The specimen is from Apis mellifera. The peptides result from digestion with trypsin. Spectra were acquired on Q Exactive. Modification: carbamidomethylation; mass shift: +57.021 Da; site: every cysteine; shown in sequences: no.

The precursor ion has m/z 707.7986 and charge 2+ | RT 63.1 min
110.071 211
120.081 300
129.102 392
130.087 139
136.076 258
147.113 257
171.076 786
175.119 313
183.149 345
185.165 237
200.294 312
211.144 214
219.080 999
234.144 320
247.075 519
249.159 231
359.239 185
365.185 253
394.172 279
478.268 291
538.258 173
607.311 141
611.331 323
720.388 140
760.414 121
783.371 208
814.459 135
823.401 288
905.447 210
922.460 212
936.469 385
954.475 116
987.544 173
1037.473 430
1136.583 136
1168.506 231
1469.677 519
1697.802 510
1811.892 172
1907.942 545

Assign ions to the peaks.
147.113 → y1+ +K
234.144 → y2+ +S
365.185 → y3+ +M
478.268 → y4+ +L
607.311 → y5+ +E
720.388 → y6+ +L
922.460 → y8+ +SD
1037.473 → y9+ +D
247.075 → b2+ +DM
129.102 → y1-H2O+
130.087 → y1-NH3+
219.080 → a2+

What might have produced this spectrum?
* DMMDSDLELMSK (prob. 0.99)

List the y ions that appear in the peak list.
y1, y2, y3, y4, y5, y6, y8 and y9.

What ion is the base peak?
m/z 219.080 = a2+; the first 2 residues (DM), charge 1+, minus CO.